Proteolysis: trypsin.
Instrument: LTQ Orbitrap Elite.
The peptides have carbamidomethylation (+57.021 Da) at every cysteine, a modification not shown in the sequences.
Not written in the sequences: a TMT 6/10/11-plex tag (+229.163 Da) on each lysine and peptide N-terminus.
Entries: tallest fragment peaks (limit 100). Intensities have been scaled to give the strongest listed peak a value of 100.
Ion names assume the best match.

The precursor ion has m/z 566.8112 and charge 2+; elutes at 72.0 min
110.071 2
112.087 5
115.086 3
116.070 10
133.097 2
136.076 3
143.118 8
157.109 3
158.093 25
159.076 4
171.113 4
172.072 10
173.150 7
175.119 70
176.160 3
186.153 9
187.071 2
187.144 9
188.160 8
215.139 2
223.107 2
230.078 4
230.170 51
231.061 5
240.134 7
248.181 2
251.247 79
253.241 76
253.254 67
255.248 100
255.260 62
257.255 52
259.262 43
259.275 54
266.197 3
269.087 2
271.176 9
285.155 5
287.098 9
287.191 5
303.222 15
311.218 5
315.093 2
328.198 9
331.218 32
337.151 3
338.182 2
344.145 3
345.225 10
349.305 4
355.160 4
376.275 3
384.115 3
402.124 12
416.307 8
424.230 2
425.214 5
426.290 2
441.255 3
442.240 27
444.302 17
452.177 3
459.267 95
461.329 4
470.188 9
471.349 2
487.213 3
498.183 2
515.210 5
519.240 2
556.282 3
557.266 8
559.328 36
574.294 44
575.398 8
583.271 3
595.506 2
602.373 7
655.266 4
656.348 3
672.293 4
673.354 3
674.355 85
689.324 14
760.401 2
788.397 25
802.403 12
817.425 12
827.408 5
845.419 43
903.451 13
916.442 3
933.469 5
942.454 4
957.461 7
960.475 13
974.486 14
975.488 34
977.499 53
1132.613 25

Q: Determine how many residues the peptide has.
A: The peptide is 8 residues long.

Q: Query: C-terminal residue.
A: Arginine (R)

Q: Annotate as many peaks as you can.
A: imm(R-NH3) (112.09), y1-H2O (157.11), y1-NH3 (158.09), y1 (175.12), intact tag (230.17), y2-NH3 (271.18), NGI internal (285.16), DNG internal (287.10), a1 (303.22), y3-NH3 (328.20), b1 (331.22), IDD internal (344.15), y3 (345.23), DDNG internal (402.12), a2 (416.31), b2-H2O (426.29), y4-H2O (441.26), y4-NH3 (442.24), b2 (444.30), y4 (459.27), y5-H2O (556.28), y5-NH3 (557.27), b3 (559.33), y5 (574.29), b4-H2O (656.35), y6-NH3 (672.29), b4 (674.36), y6 (689.32), a5 (760.40), b5 (788.40), y7 (802.40), a6 (817.43), b6-H2O (827.41), b6 (845.42), precursor (1132.61)

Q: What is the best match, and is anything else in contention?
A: TIDDNGIR (99%)

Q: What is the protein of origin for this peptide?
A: Vitelline envelope sperm lysin receptor C-terminal domain-containing protein (MGAL_10B065699, A0A8B6EYP3), residues 151 to 158.

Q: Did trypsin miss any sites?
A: Missed sites: 0.

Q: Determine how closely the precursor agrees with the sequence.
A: The mass error is -0.7 ppm, as the calculated m/z is 566.8116.

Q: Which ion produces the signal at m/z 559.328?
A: That peak, m/z 559.328, is b3: the first 3 residues (TID), charge 1+.